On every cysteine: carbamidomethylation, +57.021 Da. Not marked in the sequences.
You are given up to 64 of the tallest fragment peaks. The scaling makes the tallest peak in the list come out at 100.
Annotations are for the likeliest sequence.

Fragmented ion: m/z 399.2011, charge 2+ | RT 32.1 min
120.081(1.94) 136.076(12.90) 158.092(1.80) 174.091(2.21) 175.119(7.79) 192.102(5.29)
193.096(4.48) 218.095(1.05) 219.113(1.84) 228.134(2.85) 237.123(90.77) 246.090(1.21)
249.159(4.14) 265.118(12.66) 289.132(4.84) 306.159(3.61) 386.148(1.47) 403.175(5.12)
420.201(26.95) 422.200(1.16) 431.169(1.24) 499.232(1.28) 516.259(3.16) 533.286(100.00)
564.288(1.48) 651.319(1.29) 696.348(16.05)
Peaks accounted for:
m/z 175.119: y_1 +R
m/z 306.159: y_2 +M
m/z 420.201: y_3 +N
m/z 533.286: y_4 +I
m/z 696.348: y_5 +Y
m/z 265.118: b_2 +TY
m/z 158.092: y_1-NH3
m/z 289.132: y_2-NH3
m/z 403.175: y_3-NH3
m/z 516.259: y_4-NH3
m/z 237.123: a_2
m/z 218.095: internal-NM-CO
m/z 228.134: internal-IN
m/z 246.090: internal-NM
m/z 136.076: immonium Y
Best match: TYINMR (0.99)
Modifications: none
Elemental formula: C34H56N10O10S
Explained intensity: 91%
Cleavages seen: 5 of 5
Species: Homo sapiens
Measured neutral mass: 796.388 Da

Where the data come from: Sample: Homo sapiens. Protease for the digest: trypsin. Fragmentation used: HCD.